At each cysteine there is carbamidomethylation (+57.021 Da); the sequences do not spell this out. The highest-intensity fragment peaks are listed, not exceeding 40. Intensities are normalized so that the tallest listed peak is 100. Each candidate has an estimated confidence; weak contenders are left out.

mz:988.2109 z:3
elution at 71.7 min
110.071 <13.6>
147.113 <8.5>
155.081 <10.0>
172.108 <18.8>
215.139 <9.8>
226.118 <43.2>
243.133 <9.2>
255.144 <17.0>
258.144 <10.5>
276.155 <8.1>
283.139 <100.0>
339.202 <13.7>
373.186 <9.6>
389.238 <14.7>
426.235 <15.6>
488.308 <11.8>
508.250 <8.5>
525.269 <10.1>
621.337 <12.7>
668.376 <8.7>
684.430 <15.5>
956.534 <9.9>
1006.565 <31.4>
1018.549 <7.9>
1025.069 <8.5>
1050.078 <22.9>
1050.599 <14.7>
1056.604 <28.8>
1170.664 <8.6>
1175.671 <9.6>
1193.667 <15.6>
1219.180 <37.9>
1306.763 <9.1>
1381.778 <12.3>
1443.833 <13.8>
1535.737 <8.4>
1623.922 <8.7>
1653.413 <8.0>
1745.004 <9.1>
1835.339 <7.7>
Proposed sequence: LEPGQPQLSPGISTIHLHPQFPVVIEK as its M+1 isotope [90%]
Calculated monoisotopic mass: 2960.6124 Da
Backbone bonds with an ion: 15 of 26
Protein match: Latent-transforming growth factor beta-binding protein 1 (LTBP1, Q14766)
Protein positions: 818-844
Precursor neutral mass: 2961.611 Da (M+1 peak)
Residues whose order the peaks leave open: L1-E2, P3-Q5, Q7-L8, P10-I12, S13-I15, P19-F21, P22-V23
Matched peaks:
147.113,y(1)
276.155,y(2)
389.238,y(3)
488.308,y(4)
684.430,y(6)
1056.604,y(9)
1193.667,y(10)
1306.763,y(11)
1443.833,y(12)
1745.004,y(15)
1006.565,y(18)²⁺
1050.078,y(19)²⁺
1170.664,y(21)²⁺
1219.180,y(22)²⁺
243.133,b(2)
525.269,b(5)
258.144,y(2)-H2O
1175.671,y(10)-H2O
215.139,a(2)
155.081,int. PG
226.118,int. QP
283.139,int. PGQ
339.202,int. PQL
373.186,int. PQF
426.235,int. PQLS
508.250,int. PGQPQ
621.337,int. PGQPQL
668.376,int. PQFPVV
110.071,immonium H

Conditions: In terms of species, the sample is from Homo sapiens. Conditions of this sample: clinical group: histologically normal; time: adult; material: platelets; extract: SDS-PAGE gel protein fractionation; method: gel fractionation, LTQ Orbitrap Elite; fraction: 04. Protease for the digest: trypsin. Ion dissociation was performed by HCD.